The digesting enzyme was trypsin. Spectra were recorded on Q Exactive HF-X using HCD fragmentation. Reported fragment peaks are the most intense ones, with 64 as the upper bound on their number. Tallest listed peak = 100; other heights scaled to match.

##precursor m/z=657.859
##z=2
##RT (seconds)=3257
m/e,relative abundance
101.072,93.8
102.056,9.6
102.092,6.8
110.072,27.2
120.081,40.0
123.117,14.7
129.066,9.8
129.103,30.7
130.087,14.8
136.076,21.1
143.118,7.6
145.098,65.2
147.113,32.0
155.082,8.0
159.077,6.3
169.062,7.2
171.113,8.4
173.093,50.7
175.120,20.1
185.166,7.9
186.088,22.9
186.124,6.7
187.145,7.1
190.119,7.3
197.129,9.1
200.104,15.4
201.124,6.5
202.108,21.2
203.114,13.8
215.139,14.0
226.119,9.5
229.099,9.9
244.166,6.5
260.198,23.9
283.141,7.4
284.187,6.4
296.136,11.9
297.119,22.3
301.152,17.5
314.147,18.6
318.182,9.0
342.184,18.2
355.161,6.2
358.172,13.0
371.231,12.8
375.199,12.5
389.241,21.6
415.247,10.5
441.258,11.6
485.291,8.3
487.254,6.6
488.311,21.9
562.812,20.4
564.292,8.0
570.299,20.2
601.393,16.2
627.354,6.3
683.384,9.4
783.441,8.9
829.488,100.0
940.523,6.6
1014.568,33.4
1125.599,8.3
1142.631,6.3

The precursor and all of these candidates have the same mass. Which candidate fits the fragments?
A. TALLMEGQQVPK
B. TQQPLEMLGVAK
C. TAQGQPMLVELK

C, peptide TAQGQPMLVELK.

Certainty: 0.99
Assignments: 147.113 = y(1), 260.198 = y(2), 389.241 = y(3), 488.311 = y(4), 601.393 = y(5), 829.488 = y(7), 415.247 = y(7) 2+, 1014.568 = y(9), 1142.631 = y(10), 173.093 = b(2), 301.152 = b(3), 358.172 = b(4), 129.103 = y(1)-H2O, 130.087 = y(1)-NH3, 371.231 = y(3)-H2O, 940.523 = y(8)-NH3, 1125.599 = y(10)-NH3, 562.812 = y(10)-H2O 2+, 155.082 = b(2)-H2O, 283.141 = b(3)-H2O, 145.098 = a(2), 186.088 = internal-QG, 200.104 = internal-AQ, 226.119 = internal-QP, 229.099 = internal-PM, 314.147 = internal-QGQ, 342.184 = internal-PML, 441.258 = internal-PMLV, 570.299 = internal-PMLVE, 683.384 = internal-PMLVEL, 101.072 = imm Q, 102.056 = imm E